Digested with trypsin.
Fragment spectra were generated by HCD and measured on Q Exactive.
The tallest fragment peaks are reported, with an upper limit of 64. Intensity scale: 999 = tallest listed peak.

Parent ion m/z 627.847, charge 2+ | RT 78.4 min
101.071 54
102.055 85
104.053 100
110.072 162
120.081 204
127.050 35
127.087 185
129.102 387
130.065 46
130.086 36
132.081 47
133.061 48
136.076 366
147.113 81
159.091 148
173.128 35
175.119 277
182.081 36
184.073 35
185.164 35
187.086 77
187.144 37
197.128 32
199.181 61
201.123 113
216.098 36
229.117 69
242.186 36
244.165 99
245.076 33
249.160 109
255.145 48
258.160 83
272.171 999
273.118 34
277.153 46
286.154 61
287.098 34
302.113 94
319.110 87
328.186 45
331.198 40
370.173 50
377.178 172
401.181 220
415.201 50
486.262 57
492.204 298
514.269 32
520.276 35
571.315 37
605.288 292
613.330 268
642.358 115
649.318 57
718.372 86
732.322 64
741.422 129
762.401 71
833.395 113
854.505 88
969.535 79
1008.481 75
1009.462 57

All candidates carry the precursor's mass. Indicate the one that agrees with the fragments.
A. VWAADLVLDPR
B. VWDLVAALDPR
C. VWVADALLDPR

Choice B (VWDLVAALDPR). Matched b and y ions stand at 4 for A, 11 for B and 4 for C.

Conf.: very strong, 99%
Fragment annotation:
m/z 159.09: immonium W
m/z 175.12: y1
m/z 255.15: y2-17
m/z 258.16: a2
m/z 272.17: y2
m/z 277.15: y5-18^2
m/z 286.15: b2
m/z 328.19: int(DLV)
m/z 370.17: y3-17
m/z 401.18: b3
m/z 514.27: b4
m/z 571.32: y5
m/z 613.33: b5
m/z 642.36: y6
m/z 741.42: y7
m/z 854.51: y8
m/z 969.54: y9